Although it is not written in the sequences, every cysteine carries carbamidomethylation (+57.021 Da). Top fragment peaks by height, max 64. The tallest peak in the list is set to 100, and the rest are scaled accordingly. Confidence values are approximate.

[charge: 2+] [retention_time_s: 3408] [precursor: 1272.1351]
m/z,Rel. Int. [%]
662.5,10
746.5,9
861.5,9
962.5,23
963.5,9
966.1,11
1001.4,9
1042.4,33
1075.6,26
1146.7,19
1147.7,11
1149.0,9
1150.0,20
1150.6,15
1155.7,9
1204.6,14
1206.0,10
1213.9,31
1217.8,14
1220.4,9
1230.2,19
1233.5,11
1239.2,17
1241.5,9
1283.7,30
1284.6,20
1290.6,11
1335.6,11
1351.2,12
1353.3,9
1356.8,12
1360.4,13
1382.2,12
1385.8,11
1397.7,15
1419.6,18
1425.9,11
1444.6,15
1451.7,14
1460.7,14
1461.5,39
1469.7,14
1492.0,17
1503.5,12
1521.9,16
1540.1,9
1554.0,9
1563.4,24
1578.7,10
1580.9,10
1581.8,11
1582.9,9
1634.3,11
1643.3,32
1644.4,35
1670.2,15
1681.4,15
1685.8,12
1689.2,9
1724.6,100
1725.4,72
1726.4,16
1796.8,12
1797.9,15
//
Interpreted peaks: 1283.7 y12, 1075.6 y10, 962.5 y9, 1284.6 y12 13C, 1146.7 y11, 1397.7 b12, 1797.9 y17, 1451.7 b13-NH3, 1147.7 y11 13C, 1581.8 b14, 662.5 y6, 963.5 y9 13C, 1582.9 b14 13C, 861.5 y8, 746.5 b6
Leading candidate: LGEFWLGNDN[+0.9840]IHALTAQGTSELR [30%]; alternatively LGEFWLGN[+0.9840]DNIHALTAQGTSELR [10%]; alternatively something else [60%]
Localization is not certain.

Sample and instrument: Derived from Homo sapiens. The digestion used trypsin. Recorded with CID fragmentation (instrument: LTQ Orbitrap Velos). Fragment tolerance: 0.5 m/z.